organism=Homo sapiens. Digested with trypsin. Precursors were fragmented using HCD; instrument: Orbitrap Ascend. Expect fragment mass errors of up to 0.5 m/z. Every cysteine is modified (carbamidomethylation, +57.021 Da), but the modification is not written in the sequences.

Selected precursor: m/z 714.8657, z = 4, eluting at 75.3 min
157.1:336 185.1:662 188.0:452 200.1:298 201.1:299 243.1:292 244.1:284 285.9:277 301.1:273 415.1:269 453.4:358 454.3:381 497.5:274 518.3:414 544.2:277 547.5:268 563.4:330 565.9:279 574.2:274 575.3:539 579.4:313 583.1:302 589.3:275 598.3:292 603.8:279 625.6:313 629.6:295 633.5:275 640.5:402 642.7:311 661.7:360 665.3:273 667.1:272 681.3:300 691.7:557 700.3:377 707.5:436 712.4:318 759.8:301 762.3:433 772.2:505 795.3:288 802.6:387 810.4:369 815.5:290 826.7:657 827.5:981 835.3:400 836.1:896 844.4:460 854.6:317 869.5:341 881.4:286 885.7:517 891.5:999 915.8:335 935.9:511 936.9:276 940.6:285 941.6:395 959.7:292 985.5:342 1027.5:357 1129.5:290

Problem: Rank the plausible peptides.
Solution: {"GDLENAFLNLVQCIQNK(+8)PLYFADR(+10)": "99%"}

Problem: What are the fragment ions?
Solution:
891.5: y7
836.1: y13^2
185.1: y1
885.7: y14^2
772.2: y12^2
518.3: y4
1027.5: y8
915.8: b16^2
681.3: y5
1129.5: y18^2
285.9: b3
415.1: b4